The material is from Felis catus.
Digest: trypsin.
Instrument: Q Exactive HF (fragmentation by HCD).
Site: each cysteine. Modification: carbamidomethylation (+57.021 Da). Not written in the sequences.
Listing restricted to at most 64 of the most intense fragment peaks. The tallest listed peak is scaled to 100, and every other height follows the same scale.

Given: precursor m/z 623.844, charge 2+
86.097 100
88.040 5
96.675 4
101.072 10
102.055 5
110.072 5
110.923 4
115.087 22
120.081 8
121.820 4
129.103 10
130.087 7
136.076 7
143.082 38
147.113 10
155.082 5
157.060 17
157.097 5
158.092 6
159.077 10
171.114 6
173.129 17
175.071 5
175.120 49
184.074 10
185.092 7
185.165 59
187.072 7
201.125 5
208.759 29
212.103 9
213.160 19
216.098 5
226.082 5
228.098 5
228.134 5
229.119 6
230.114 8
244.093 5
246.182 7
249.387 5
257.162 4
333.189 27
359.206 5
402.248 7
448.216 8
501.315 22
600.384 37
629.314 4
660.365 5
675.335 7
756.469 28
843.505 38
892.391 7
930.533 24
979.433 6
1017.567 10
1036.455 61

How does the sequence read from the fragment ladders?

With m/z 623.844 and charge 2+, the precursor has a neutral mass of 1245.673 Da.

y ladder (C-terminus first), start = water + proton (19.018):
y1 175.120: +156.102 = R
y3 402.248: +227.128 = possibly A + R, or L/I + N, or Q + V (order not shown)
y4 501.315: +99.067 = V
y5 600.384: +99.069 = V
y ion 756.469: +156.085 = possibly R, or G + V (order not shown)
y ion 843.505: +87.036 = S
y ion 930.533: +87.028 = S
y ion 1017.567: +87.034 = S
From: last y ion; to: whole peptide (MH+); difference: 229.11 = possibly Q + T (order not shown)

Series: b; read from: N-terminus; start: a proton (1.007):
b2 143.082: +142.075 = a gap consistent with A + A
b3 230.114: +87.032 = S

Reading, N- to C-terminus: (142.075 Da)SSSS(156.085 Da)VV(227.128 Da)R (unresolved stretches are given as masses).

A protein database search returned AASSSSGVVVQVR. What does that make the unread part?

AA weighs 142.074, for the gap of 142.075.
GV weighs 156.090, for the gap of 156.085.
QV weighs 227.127, for the gap of 227.128.
Total: 1245.668 Da calculated, 1245.673 Da from the precursor.

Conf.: secure
Peak annotations: 175.120 y1+; 402.248 y3+; 501.315 y4+; 600.384 y5+; 756.469 y7+; 843.505 y8+; 930.533 y9+; 1017.567 y10+; 143.082 b2+; 230.114 b3+; 158.092 y1-NH3+; 257.162 y2-NH3+; 212.103 b3-H2O+; 115.087 a2+; 101.072 imm(Q)
Probable second peptide in the scan: VIGSGCNLDSAR [z=2] - 213.160 b2+; 333.189 y3+; 448.216 y4+; 892.391 y8+; 979.433 y9+; 1036.455 y10+